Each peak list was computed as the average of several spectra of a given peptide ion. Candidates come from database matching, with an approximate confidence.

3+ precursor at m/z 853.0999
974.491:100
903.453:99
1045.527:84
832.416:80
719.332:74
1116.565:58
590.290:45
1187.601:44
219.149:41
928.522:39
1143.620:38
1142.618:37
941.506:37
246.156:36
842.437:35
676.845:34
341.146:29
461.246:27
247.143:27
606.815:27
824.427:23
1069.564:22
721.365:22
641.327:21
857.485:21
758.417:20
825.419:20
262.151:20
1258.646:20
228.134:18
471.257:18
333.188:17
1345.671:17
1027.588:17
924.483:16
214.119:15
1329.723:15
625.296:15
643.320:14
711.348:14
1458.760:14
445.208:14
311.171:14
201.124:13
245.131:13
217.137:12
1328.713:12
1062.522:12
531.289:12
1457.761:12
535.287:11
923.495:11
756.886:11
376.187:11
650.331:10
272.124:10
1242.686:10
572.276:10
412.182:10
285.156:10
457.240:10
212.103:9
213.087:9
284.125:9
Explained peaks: 201.124 [b2], 214.119 [internal-AAA], 228.134 [internal-VQ], 262.151 [y2], 272.124 [internal-QE[+14.0157]], 285.156 [internal-AAAA], 311.171 [b3-H2O], 333.188 [y3], 457.240 [b4], 461.246 [y4], 572.276 [y5-H2O], 590.290 [y5], 625.296 [b6-NH3], 711.348 [b7-H2O], 719.332 [y6], 824.427 [b8-H2O], 825.419 [b8-H2O isotope], 832.416 [y7], 842.437 [b8], 903.453 [y8], 923.495 [b9-H2O], 924.483 [b9-NH3], 941.506 [b9], 974.491 [y9], 1045.527 [y10], 1069.564 [b10], 1116.565 [y11], 1187.601 [y12], 1258.646 [y13], 1345.671 [y14]
Likeliest peptide: VTQQNASLVQE[+14.0157]SAAAAAALEEQASR (very strong)
Mods: methylation on E11 | Calculated monoisotopic mass: 2556.2780 Da | Share of listed intensity explained: 60% | Protein match: Methyl-accepting chemotaxis protein II (tar, P07017)

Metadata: The sample was obtained from Escherichia coli. The fragments were produced by HCD.